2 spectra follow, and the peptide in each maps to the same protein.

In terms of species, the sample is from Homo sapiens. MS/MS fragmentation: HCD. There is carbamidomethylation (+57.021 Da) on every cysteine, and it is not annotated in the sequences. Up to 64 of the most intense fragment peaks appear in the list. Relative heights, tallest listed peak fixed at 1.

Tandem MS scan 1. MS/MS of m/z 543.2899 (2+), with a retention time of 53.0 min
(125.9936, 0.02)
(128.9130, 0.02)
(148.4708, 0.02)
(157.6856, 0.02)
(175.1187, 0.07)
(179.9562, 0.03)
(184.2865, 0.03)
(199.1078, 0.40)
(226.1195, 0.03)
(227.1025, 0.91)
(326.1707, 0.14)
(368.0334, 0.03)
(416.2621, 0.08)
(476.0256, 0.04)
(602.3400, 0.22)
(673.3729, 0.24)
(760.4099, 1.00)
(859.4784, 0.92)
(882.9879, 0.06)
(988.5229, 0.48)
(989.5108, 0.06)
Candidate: PQ[Deamidated]VSAWAGLR
Match confidence: near certain
Peak assignments:
| m/z | ion |
|---|---|
| 760.41 | y_7 |
| 859.48 | y_8 |
| 227.10 | b_2 |
| 988.52 | y_9 |
| 199.11 | a_2 |
| 673.37 | y_6 |
| 602.34 | y_5 |
| 326.17 | b_3 |
| 416.26 | y_4 |
| 175.12 | y_1 |

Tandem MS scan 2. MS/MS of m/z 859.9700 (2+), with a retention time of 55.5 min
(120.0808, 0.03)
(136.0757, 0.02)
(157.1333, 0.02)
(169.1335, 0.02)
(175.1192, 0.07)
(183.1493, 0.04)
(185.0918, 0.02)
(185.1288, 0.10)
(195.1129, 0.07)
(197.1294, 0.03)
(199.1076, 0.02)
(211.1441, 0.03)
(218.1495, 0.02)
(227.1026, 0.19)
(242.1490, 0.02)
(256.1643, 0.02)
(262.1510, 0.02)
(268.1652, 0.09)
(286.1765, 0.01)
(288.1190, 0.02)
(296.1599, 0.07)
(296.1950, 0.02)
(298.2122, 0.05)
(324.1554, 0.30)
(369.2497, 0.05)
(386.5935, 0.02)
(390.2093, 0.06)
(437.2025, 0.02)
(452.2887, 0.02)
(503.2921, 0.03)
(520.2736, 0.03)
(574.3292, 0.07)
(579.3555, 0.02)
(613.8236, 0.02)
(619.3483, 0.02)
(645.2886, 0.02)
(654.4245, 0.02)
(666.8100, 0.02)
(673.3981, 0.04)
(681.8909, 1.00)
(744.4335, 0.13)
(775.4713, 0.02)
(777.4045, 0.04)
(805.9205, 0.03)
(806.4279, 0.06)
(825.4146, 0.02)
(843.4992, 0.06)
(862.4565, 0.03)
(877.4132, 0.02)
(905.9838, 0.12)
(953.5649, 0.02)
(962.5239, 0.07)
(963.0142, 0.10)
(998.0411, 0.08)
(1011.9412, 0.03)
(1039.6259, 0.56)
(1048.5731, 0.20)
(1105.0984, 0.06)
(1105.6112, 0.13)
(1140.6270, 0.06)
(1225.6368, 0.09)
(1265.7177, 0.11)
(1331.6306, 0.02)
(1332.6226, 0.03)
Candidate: QVEPPEPVVAVALGASR
Match confidence: very likely
Peak assignments:
| m/z | ion |
|---|---|
| 681.89 | y_14^2 |
| 1039.63 | y_11 |
| 324.16 | internal EPP |
| 227.10 | internal EP |
| 744.43 | y_8 |
| 1265.72 | y_13 |
| 185.13 | internal AL |
| 195.11 | internal PP |
| 574.33 | y_6 |
| 175.12 | y_1 |
| 843.50 | y_9 |
| 390.21 | y_4 |
| 369.25 | internal VVAV |
| 673.40 | y_7 |
| 503.29 | y_5 |
| 197.13 | internal PV |
| 520.27 | internal PPEPV |
| 169.13 | internal PV-CO |
| 437.20 | b_4-NH3 |
| 157.13 | internal AL-CO |
| 619.35 | internal PPEPVV |
| 242.15 | internal AVA |
| 199.11 | internal EP-CO |
| 262.15 | y_2 |
| 296.20 | internal PVV |

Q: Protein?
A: Mucosal addressin cell adhesion molecule 1 (MADCAM1, Q13477).

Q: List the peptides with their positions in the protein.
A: QVEPPEPVVAVALGASR (27-43), PQVSAWAGLR (363-372).

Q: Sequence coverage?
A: 7% of the protein: 27 of 382 residues.